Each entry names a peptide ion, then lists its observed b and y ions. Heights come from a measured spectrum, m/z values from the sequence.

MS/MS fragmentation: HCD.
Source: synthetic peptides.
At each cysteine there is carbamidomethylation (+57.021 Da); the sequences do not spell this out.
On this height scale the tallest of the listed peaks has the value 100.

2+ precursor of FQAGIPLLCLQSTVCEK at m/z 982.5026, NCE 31
147.113 2 y1
276.134 82 b2
347.171 19 b3
404.193 48 b4
436.186 19 y3
517.277 18 b5
535.254 8 y4
636.302 10 y5
723.334 24 y6
724.368 27 y12++
727.414 5 b7
851.393 11 y7
964.477 14 y8
1124.507 24 y9
1237.592 16 y10
1350.676 4 y11
1429.751 3 b13
1447.728 100 y12
1617.834 1 y14
1688.871 3 y15

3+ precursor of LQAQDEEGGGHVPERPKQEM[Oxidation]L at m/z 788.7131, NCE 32
242.150 100 b2
279.137 5 y2
313.187 24 b3
536.238 4 y4
561.744 4 b11++
572.295 13 y9++
621.829 3 y10++
747.380 5 y13++
761.386 6 y6
775.891 20 y14++
840.412 14 y15++
904.933 22 y16++
917.487 5 y7
962.447 39 y17++
1026.476 16 y18++
1061.995 77 y19++
1122.481 3 b11
1143.583 76 y9
1242.651 10 y10

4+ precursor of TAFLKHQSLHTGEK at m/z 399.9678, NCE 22
147.113 2 y1
173.092 14 b2
286.145 1 y5++
320.160 1 b3
333.177 2 y3
346.177 2 y9+++
386.203 1 y7++
388.549 1 b10+++
388.876 3 y10+++
426.570 9 y11+++
434.225 4 y4
450.233 3 y8++
475.593 100 y12+++
484.253 1 b13+++
499.272 27 y13+++
518.762 9 y9++
571.283 2 y5
582.810 8 y10++
639.352 4 y11++

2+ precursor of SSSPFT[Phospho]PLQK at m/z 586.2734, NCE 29
147.113 14 y1
175.071 10 b2
262.103 3 b3
275.171 9 y2
455.725 100 y7++
485.308 30 y4
499.241 33 y8++
666.322 9 y5
813.391 19 y6
910.443 40 y7
997.475 8 y8

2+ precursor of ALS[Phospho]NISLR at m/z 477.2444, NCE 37
175.119 43 y1
185.128 17 b2
288.203 23 y2
352.127 2 b3
375.235 100 y3
488.319 40 y4
602.362 45 y5
769.360 8 y6

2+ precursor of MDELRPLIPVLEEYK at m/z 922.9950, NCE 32
147.113 35 y1
310.176 66 y2
376.117 5 b3
439.219 4 y3
484.765 6 b8++
533.292 22 b9++
582.826 15 b10++
639.368 3 b11++
645.302 19 b5
681.345 16 y5
703.889 3 b12++
735.440 19 y12++
799.961 21 y13++
855.439 12 b7
877.467 37 y7
968.523 100 b8
1164.645 44 b10
1200.688 14 y10
1277.729 18 b11
1406.771 26 b12
1535.814 38 b13
1698.877 4 b14

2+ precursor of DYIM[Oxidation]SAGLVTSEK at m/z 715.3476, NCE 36
147.113 15 y1
276.155 10 y2
279.098 100 b2
363.187 38 y3
392.182 25 b3
464.235 74 y4
519.760 1 y10++
539.217 4 b4
563.304 33 y5
576.302 2 y11++
676.388 9 y6
733.409 41 y7
754.308 1 b7
804.446 27 y8
891.478 58 y9
1038.514 20 y10
1151.598 3 y11

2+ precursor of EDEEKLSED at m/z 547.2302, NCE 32
134.045 100 y1
245.077 84 b2
263.087 10 y2
350.119 11 y3
591.298 32 y5
720.341 22 y6
831.373 15 b7
849.384 18 y7
964.411 8 y8

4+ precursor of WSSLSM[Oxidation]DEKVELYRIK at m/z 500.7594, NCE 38
147.113 100 y1
260.197 77 y2
274.119 6 b2
346.726 6 y5++
416.298 18 y3
460.782 8 y7++
509.601 3 y12+++
524.829 13 y8++
579.361 71 y4
589.351 26 y9++
646.864 23 y10++
692.445 42 y5
720.382 9 y11++
763.898 30 y12++
821.488 60 y6
920.556 43 y7
1048.651 13 y8
1177.694 7 y9
1292.721 9 y10

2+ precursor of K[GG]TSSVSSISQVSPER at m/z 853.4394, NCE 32
175.119 12 y1
344.193 15 b2
401.214 21 y3
431.225 11 b3
488.246 37 y4
518.257 5 b4
587.315 13 y5
617.325 12 b5
704.357 5 b6
715.373 8 y6
802.405 45 y7
904.473 4 b8
915.489 16 y8
1002.521 30 y9
1089.553 100 y10
1119.564 3 b10
1188.622 27 y11
1218.632 4 b11
1275.654 34 y12
1362.686 77 y13
1463.734 24 y14

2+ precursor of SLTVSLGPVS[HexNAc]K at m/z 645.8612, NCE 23
147.113 6 y1
201.123 84 b2
302.171 62 b3
401.239 18 b4
437.224 4 y2
488.271 22 b5
601.356 17 b6
633.345 38 y4
690.367 100 y5
803.451 31 y6
854.498 5 b9
890.483 98 y7
989.551 41 y8
1090.599 55 y9

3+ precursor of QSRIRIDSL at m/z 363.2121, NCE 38
132.102 26 y1
216.098 3 b2
219.134 5 y2
321.196 30 b5++
372.199 5 b3
377.738 17 b6++
435.251 100 b7++
447.245 9 y4
478.767 2 b8++
480.285 2 y8++
485.283 14 b4
603.346 4 y5
716.430 2 y6

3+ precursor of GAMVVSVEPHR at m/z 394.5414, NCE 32
129.066 11 b2
156.593 1 y2++
175.119 29 y1
205.119 9 y3++
260.106 18 b3
312.178 9 y2
319.174 3 y5++
359.175 6 b4
362.690 8 y6++
409.231 100 y3
412.225 6 y7++
538.273 52 y4
637.342 27 y5
724.374 85 y6
823.442 23 y7
922.510 2 y8